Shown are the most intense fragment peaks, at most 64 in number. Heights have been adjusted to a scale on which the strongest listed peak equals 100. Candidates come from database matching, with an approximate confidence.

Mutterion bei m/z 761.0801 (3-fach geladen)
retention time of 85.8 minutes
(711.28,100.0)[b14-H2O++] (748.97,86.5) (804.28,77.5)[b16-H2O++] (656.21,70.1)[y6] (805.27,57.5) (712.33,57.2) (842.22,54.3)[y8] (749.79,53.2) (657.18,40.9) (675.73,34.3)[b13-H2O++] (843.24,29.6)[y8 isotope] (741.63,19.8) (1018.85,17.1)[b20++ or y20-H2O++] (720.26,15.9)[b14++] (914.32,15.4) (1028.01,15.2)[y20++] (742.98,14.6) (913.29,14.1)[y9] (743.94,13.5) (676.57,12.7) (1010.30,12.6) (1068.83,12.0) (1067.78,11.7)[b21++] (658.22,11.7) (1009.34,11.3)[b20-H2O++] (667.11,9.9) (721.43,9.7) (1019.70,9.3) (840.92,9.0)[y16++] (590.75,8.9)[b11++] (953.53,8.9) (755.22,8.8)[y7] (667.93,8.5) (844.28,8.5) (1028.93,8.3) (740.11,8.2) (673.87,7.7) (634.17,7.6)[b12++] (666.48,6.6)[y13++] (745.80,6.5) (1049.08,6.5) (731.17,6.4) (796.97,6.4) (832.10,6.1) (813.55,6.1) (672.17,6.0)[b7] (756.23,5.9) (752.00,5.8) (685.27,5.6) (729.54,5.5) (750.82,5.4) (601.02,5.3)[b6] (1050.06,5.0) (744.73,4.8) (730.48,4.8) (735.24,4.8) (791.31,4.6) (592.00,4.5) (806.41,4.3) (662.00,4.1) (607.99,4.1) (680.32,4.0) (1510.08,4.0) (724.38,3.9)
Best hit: IIMGSVADYVMSTASVPVTIVK, 0.90
Modifications: none
Theoretical neutral mass: 2280.2109 Da
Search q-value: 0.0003
Order not fixed by the main ion series: M3-V6, D8-Y9, V10-M11, P17-V21

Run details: The proteins underwent trypsin digestion. Ions fragmented via CID. Fragments were measured at unit resolution, so match them within 0.5 m/z.